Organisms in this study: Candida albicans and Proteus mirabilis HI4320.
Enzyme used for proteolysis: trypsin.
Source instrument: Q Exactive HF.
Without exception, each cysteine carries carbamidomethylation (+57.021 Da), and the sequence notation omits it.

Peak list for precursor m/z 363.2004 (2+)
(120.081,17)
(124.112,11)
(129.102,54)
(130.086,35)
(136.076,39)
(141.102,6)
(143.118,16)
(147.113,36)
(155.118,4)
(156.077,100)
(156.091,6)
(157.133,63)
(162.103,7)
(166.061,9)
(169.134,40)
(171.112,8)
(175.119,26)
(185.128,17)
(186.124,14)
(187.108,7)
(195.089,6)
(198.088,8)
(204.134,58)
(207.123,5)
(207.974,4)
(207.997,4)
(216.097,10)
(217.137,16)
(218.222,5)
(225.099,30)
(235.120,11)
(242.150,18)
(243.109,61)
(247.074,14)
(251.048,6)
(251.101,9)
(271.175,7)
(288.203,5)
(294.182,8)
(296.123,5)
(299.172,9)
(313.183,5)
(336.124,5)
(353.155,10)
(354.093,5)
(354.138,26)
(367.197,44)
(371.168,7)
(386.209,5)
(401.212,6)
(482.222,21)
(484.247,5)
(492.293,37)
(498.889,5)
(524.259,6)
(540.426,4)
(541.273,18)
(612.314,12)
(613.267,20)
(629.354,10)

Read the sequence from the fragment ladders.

Precursor at m/z 363.2004 and 2+, hence neutral mass 724.386 Da.

The y series is read from the C-terminus and starts from water plus a proton (19.018):
y1 156.077: +137.059 = H
y2 243.109: +87.032 = S
y3 371.168: +128.059 = Q
y4 484.247: +113.079 = L/I
y5 541.273: +57.026 = G
y6 612.314: +71.041 = A
Step from the last y ion to MH+: 113.08 = L/I

b series from the N-terminal end, starting value H+ (1.007):
b2 185.128: +184.121 = a gap, perhaps A + L/I
b3 242.150: +57.022 = G

Peptide: LAGLQSH | calculated mass: 724.387 Da. These steps cannot tell L from I.

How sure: 99%
Assignments: {"156.077": "y1", "243.109": "y2", "371.168": "y3", "484.247": "y4", "541.273": "y5", "612.314": "y6", "185.128": "b2", "242.150": "b3", "225.099": "y2-H2O", "353.155": "y3-H2O", "354.138": "y3-NH3", "157.133": "a2", "299.172": "int GLQ"}